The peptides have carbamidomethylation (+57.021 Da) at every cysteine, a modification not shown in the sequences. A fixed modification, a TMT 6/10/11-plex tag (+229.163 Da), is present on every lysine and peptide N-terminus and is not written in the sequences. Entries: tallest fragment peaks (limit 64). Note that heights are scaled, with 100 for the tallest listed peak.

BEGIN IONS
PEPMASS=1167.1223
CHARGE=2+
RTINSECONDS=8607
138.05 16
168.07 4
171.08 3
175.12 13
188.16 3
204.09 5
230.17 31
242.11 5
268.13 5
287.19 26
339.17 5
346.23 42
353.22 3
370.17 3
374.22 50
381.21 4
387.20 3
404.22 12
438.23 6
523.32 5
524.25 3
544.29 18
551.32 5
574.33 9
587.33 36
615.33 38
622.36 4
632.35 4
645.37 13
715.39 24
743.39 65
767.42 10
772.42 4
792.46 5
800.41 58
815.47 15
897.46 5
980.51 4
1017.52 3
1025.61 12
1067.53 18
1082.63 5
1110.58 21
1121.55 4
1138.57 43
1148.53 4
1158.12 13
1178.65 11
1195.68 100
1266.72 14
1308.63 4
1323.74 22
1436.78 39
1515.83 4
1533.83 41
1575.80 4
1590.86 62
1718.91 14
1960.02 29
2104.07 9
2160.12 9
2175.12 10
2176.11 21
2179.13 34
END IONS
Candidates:
1) GSP[Oxidation]GAQGPP[Oxidation]GAP[Oxidation]GPLGIAGITGAR (prob. 0.75)
2) other (prob. 0.25)
Matched peaks: y(1) (175.12) | y(4) (404.22) | y(6) (574.33) | y(7) (645.37) | y(9) (815.47) | y(11) (1025.61) | y(12) (1082.63) | y(13) (1195.68) | y(14) (1266.72) | y(15) (1323.74) | y(16) (1436.78) | y(17) (1533.83) | y(17)++ (767.42) | y(18) (1590.86) | y(19) (1718.91) | y(22) (1960.02) | y(22)++ (980.51) | b(1) (287.19) | b(2) (374.22) | b(4) (544.29) | b(5) (615.33) | b(6) (743.39) | b(7) (800.41) | b(8) (897.46) | b(10) (1067.53) | b(11) (1138.57) | b(13) (1308.63) | b(16) (1575.80) | y(4)-NH3 (387.20) | y(13)-NH3 (1178.65) | y(17)-H2O (1515.83) | b(11)-NH3 (1121.55) | a(2) (346.23) | a(5) (587.33) | a(6) (715.39) | a(7) (772.42) | a(11) (1110.58) | p-H2O++ (1158.12) | int. P[Oxidation]G (171.08) | int. P[Oxidation]GA (242.11) | int. GPP[Oxidation] (268.13) | int. PP[Oxidation]GA (339.17) | int. P[Oxidation]GAQ (370.17) | int. P[Oxidation]GPL (381.21) | int. P[Oxidation]GPLG (438.23) | int. P[Oxidation]GAQGP (524.25) | int. P[Oxidation]GPLGI (551.32) | tag ion (230.17)

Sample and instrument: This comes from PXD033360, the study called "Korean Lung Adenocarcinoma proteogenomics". The sample comes from Homo sapiens. Conditions of this sample: material: lung tissue; clinical group: never-smoker lung adenocarcinoma without EGFR or ALK alteration; extract: tryptic peptides, high-pH reversed-phase fraction, global proteome; fraction: 22. Digestion enzyme: trypsin. Setup: Q Exactive, HCD.